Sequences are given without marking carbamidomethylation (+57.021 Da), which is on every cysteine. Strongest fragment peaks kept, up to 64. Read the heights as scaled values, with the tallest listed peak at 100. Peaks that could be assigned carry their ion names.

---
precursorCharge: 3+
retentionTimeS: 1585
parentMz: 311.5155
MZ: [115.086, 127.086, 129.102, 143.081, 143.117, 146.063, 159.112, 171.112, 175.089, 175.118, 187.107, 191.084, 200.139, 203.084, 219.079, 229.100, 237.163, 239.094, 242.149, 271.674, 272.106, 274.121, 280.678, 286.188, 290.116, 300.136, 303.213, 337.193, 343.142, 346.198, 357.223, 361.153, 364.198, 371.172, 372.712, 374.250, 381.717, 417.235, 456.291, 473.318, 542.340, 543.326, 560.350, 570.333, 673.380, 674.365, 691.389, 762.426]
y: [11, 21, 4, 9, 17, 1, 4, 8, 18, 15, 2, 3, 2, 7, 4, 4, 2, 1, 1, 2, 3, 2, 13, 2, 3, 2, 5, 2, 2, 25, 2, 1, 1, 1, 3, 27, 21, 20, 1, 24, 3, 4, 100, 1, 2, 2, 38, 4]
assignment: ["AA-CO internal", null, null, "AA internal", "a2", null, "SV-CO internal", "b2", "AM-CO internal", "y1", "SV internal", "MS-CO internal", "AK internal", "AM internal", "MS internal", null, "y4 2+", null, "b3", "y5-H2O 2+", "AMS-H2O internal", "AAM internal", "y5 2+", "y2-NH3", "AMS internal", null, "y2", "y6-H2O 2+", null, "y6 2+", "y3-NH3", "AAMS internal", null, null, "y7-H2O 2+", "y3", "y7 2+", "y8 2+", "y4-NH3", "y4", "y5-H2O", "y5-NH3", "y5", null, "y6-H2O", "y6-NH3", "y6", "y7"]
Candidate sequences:
1) VAAMSVAKR - 99%
Monoisotopic mass: 931.5273 Da
Mass error: -2.8 ppm
Intensity explained: 91%
Neutral mass: 931.525 Da
Stretches of unproven order: none

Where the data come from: Sample: Homo sapiens. Proteins were cut into peptides with trypsin. Fragmentation = HCD.